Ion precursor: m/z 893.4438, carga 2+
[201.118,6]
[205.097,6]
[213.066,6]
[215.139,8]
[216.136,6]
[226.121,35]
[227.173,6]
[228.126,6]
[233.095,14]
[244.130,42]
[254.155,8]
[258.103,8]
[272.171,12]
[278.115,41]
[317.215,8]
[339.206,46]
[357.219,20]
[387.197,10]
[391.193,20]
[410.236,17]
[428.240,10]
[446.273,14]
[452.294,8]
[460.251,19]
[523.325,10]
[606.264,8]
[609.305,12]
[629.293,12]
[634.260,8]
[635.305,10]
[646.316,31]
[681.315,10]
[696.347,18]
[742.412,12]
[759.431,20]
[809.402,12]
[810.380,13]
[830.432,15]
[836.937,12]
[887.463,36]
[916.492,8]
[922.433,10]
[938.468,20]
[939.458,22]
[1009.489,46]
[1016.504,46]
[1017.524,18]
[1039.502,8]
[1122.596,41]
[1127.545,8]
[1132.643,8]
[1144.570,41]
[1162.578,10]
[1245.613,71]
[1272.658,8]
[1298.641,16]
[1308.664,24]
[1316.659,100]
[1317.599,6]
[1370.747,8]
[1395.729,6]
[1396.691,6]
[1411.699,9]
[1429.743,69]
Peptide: YNLSWLAQNSYEGLK (99%)
Mods: none | Formula: C82H120N20O25 | Mass error: -0.2 ppm | Cleavages seen: 8 of 14 | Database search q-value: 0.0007 | Observed mass: 1784.873 Da | Stretches of unproven order: Y1-N2, Q8-N9, S10-E12, G13-K15
Ions assigned:
[201.118,6] (unknown)
[205.097,6] (unknown)
[213.066,6] (unknown)
[215.139,8] (unknown)
[216.136,6] (unknown)
[226.121,35] (unknown)
[227.173,6] (unknown)
[228.126,6] (unknown)
[233.095,14] (unknown)
[244.130,42] (unknown)
[254.155,8] (unknown)
[258.103,8] (unknown)
[272.171,12] (unknown)
[278.115,41] (b2)
[317.215,8] (y3)
[339.206,46] (unknown)
[357.219,20] (unknown)
[387.197,10] (unknown)
[391.193,20] (b3)
[410.236,17] (unknown)
[428.240,10] (unknown)
[446.273,14] (unknown)
[452.294,8] (unknown)
[460.251,19] (unknown)
[523.325,10] (unknown)
[606.264,8] (unknown)
[609.305,12] (unknown)
[629.293,12] (unknown)
[634.260,8] (unknown)
[635.305,10] (unknown)
[646.316,31] (y11-NH3 2+)
[681.315,10] (unknown)
[696.347,18] (y6)
[742.412,12] (unknown)
[759.431,20] (unknown)
[809.402,12] (unknown)
[810.380,13] (unknown)
[830.432,15] (b7-H2O)
[836.937,12] (unknown)
[887.463,36] (unknown)
[916.492,8] (unknown)
[922.433,10] (unknown)
[938.468,20] (y8)
[939.458,22] (unknown)
[1009.489,46] (y9)
[1016.504,46] (unknown)
[1017.524,18] (unknown)
[1039.502,8] (unknown)
[1122.596,41] (y10)
[1127.545,8] (unknown)
[1132.643,8] (unknown)
[1144.570,41] (unknown)
[1162.578,10] (unknown)
[1245.613,71] (unknown)
[1272.658,8] (unknown)
[1298.641,16] (unknown)
[1308.664,24] (y11)
[1316.659,100] (unknown)
[1317.599,6] (unknown)
[1370.747,8] (unknown)
[1395.729,6] (unknown)
[1396.691,6] (unknown)
[1411.699,9] (unknown)
[1429.743,69] (unknown)

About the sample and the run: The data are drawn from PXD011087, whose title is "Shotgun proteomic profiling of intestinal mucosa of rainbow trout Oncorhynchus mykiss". The sample was obtained from Oncorhynchus mykiss. The sample: material: posterior intestinal mucosa; treatment: mock exposure (sterile tryptic soya broth); time: 3 days post exposure; extract: FASP tryptic digest. Cleaved with trypsin. Acquisition instrument: TripleTOF 5600.